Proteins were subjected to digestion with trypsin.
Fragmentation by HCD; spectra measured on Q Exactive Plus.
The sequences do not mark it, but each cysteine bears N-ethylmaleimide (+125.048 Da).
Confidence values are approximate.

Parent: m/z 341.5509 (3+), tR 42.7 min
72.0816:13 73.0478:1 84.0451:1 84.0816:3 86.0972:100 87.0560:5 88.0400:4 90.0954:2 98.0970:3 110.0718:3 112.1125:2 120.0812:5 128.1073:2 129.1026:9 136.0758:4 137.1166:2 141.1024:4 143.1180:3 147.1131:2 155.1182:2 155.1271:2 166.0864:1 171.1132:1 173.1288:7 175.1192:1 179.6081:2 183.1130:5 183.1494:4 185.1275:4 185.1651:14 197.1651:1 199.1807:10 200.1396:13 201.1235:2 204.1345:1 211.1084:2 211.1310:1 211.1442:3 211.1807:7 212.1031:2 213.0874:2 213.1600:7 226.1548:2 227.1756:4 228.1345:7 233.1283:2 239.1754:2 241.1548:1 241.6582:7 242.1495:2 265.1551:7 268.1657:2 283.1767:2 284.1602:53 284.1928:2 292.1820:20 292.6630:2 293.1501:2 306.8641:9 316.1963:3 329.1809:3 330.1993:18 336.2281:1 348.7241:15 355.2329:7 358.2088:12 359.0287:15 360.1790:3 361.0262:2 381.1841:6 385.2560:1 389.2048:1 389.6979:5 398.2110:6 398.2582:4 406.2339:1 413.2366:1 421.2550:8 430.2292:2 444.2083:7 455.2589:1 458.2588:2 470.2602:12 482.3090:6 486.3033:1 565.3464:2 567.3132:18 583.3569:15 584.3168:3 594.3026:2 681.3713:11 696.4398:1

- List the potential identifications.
  NLVIPKPNK
Posterior probability: 0.99

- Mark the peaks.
  72.0816 -> immonium V; 84.0816 -> immonium K-NH3; 86.0972 -> immonium L/I; 87.0560 -> a1; 129.1026 -> y1-H2O; 147.1131 -> y1; 179.6081 -> y3 2+; 200.1396 -> a2; 211.1084 -> b2-NH3; 228.1345 -> b2; 292.1820 -> y5 2+; 348.7241 -> y6 2+; 358.2088 -> y3; 398.2582 -> y7 2+; 486.3033 -> y4; 583.3569 -> y5; 696.4398 -> y6

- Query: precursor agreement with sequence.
  The computed m/z is 341.5501; the error is therefore +2.4 ppm.